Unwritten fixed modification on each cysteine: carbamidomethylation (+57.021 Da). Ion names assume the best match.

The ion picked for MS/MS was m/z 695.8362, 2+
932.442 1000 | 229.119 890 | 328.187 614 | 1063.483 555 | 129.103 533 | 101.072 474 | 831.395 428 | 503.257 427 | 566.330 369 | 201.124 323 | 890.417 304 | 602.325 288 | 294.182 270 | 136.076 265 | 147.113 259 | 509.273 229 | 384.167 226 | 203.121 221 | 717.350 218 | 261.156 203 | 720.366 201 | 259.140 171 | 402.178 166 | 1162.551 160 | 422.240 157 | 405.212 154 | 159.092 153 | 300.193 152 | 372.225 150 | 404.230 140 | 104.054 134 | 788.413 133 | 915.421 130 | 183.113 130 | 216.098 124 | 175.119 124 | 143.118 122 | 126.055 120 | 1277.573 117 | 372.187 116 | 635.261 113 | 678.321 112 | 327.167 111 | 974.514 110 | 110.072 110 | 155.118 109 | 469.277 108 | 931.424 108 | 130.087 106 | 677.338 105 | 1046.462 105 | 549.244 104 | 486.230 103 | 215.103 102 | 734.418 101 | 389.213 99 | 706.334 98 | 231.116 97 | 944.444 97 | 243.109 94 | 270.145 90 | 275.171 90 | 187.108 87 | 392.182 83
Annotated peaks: 147.11: y1, 261.16: y2, 389.21: y3, 503.26: y4, 602.33: y5, 717.35: y6, 831.40: y7, 932.44: y8, 1063.48: y9, 1162.55: y10, 1277.57: y11, 229.12: b2, 328.19: b3, 129.10: y1-H2O, 130.09: y1-NH3, 372.19: y3-NH3, 486.23: y4-NH3, 915.42: y8-NH3, 1046.46: y9-NH3, 201.12: a2, 300.19: a3, 187.11: internal DV-CO, 203.12: internal VM-CO, 215.10: internal DV, 216.10: internal TN, 231.12: internal VM, 243.11: internal NQ, 101.07: immonium Q, 104.05: immonium M
Leading candidate: LDVMTNDVNQNK
Est. probability: 0.99
Theoretical neutral mass: 1389.6558 Da | Intensity explained: 61% | Bond coverage: 11 of 11 | Source protein: V-type proton ATPase subunit G (LOC116294531, A0A6P8HZH9) | Residues: 81-92 | Precursor neutral mass: 1389.658 Da | Residues the ladder does not order: none

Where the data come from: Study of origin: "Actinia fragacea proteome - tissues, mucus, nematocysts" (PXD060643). In terms of species, the sample is from Actinia fragacea. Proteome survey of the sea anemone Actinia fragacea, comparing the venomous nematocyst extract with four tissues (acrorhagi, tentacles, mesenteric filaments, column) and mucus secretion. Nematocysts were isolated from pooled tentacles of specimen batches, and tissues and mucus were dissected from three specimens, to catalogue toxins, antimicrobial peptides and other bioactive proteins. Sample conditions: extract: SDT buffer protein extract, trypsin digest. Proteolysis was carried out with trypsin. Fragmentation by HCD; spectra measured on Q Exactive HF.